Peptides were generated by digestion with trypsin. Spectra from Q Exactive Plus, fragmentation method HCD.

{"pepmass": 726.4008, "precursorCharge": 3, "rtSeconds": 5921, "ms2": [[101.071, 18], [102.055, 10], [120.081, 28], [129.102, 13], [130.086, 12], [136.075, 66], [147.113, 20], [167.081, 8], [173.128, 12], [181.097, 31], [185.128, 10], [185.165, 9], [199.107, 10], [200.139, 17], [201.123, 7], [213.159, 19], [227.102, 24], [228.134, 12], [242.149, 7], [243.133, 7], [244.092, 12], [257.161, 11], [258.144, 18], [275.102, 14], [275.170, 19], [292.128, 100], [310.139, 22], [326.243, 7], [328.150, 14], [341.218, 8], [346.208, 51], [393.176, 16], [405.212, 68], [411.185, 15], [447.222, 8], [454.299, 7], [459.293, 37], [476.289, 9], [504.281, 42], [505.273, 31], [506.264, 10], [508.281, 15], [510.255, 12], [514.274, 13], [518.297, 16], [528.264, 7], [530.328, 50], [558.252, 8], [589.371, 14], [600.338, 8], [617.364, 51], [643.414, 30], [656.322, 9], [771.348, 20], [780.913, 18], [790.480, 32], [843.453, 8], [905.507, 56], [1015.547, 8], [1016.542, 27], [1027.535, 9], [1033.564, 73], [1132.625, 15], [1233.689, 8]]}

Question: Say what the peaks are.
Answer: 101.07 is Imm-Q, 102.06 is Imm-E, 120.08 is Imm-F, 129.10 is y1-H2O, 130.09 is y1-NH3, 136.08 is Imm-Y, 147.11 is y1, 173.13 is int TV-CO, 185.13 is int LA, 185.17 is int LV-CO, 199.11 is int PE-CO, 200.14 is int VQ-CO, 201.12 is int TV, 213.16 is int LV, 227.10 is int PE, 228.13 is int VQ, 242.15 is int QL, 244.09 is int QD, 257.16 is y2-H2O, 258.14 is y2-NH3, 275.10 is b2-NH3, 275.17 is y2, 292.13 is b2, 310.14 is int PET-H2O, 326.24 is int LVL, 328.15 is int PET, 341.22 is int QLV, 346.21 is y3, 405.21 is b3, 447.22 is int DFLA, 454.30 is int QLVL, 459.29 is y4, 476.29 is a4, 504.28 is b4, 508.28 is y9-H2O^2+, 528.26 is int PETTV, 530.33 is y5, 589.37 is a5, 600.34 is b5-NH3, 617.36 is b5, 643.41 is y6, 656.32 is int PETTVQ, 780.91 is y14^2+, 790.48 is y7, 843.45 is b7, 905.51 is y8, 1015.55 is y9-H2O, 1016.54 is y9-NH3, 1027.54 is b9-H2O, 1033.56 is y9, 1132.63 is y10, 1233.69 is y11

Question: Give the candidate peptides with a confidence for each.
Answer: YQLVLPETTVQDFLALAQK
Probability: 99%